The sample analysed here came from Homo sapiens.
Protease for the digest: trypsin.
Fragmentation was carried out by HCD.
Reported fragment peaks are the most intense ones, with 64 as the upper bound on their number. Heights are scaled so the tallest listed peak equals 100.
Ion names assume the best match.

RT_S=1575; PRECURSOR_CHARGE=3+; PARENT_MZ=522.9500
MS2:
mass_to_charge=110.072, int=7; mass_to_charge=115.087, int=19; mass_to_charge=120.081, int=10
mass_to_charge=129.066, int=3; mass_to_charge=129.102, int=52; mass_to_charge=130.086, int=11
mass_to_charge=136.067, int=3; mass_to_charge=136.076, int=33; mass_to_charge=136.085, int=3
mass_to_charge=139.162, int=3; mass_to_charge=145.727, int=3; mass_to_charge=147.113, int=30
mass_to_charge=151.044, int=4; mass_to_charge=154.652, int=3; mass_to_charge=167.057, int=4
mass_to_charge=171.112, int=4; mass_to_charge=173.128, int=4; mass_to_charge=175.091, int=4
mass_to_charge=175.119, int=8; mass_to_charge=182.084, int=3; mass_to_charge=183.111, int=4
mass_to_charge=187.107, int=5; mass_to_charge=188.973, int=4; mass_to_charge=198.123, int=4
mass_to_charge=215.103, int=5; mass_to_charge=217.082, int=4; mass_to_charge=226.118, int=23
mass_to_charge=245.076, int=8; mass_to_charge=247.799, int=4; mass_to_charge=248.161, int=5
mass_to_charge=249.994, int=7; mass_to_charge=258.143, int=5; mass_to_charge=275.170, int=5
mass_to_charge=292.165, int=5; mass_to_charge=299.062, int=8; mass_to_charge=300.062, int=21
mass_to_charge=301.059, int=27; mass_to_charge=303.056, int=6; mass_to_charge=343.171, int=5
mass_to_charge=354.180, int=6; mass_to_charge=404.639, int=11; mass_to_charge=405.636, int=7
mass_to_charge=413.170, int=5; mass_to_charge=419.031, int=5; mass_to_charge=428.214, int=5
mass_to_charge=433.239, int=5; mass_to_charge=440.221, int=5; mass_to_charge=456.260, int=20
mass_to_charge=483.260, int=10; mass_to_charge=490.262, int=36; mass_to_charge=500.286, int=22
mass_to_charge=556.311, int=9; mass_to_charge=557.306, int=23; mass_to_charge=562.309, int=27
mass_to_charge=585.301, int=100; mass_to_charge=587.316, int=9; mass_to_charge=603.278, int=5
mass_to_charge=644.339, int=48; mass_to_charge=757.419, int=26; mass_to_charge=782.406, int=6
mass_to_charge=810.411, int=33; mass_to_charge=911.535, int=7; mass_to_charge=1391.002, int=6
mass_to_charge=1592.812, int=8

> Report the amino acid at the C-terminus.
That is lysine (K).

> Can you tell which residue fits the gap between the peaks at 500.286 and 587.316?
The gap amounts to 87.030; the matching residue is serine (S) at residue mass 87.032.

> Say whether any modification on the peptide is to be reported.
Negative.

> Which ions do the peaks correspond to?
147.113 (y1) | 275.170 (y2) | 500.286 (y4) | 587.316 (y5) | 644.339 (y6) | 757.419 (y7) | 343.171 (b3) | 456.260 (b4) | 585.301 (b5) | 810.411 (b7) | 129.102 (y1-H2O) | 130.086 (y1-NH3) | 258.143 (y2-NH3) | 483.260 (y4-NH3) | 557.306 (a5) | 354.180 (PQQ internal)

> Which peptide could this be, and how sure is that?
#1 RGELEPQLGSPQQK (confidence 90%)

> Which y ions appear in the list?
y1, y2, y4, y5, y6 and y7.

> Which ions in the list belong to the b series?
b3, b4, b5 and b7.

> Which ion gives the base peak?
It is b5 at m/z 585.301: the first 5 residues (RGELE), charge 1+.